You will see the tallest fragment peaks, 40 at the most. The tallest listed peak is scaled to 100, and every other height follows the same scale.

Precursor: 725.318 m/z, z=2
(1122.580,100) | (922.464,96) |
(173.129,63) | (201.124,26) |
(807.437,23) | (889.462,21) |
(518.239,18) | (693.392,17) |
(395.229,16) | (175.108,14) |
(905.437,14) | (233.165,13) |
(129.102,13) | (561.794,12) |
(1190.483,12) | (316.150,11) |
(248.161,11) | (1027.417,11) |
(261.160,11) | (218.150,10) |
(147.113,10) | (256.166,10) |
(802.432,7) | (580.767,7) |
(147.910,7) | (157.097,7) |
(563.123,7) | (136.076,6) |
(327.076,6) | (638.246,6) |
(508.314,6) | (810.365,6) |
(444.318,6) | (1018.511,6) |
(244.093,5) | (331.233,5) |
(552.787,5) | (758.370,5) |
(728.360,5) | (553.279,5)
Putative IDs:
  IFYGC(+57.02)AGYPNC(+57.02)K [0.90]
Modifications: carbamidomethylation on C5 and carbamidomethylation on C11
Calculated mass: 1448.6217 Da
Bond coverage: 3 of 11
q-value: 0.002
Protein: DNA topoisomerase 1 (topA, A0A916KM91)
Protein positions: 650-661
Neutral mass: 1448.621 Da
Matched peaks: y4 518.239; a2 233.165; y1-H2O 129.102; b2 261.160; y1 147.113; imm(Y) 136.076

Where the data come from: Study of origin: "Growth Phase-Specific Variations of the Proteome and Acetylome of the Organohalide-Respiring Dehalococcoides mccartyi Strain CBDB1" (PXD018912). Species of origin: Dehalococcoides mccartyi CBDB1. Conditions of this sample: strain: CBDB1; material: cells; medium: carbonate-buffered synthetic medium with acetate, hydrogen and 1,2,3-trichlorobenzene. The peptides result from digestion with trypsin.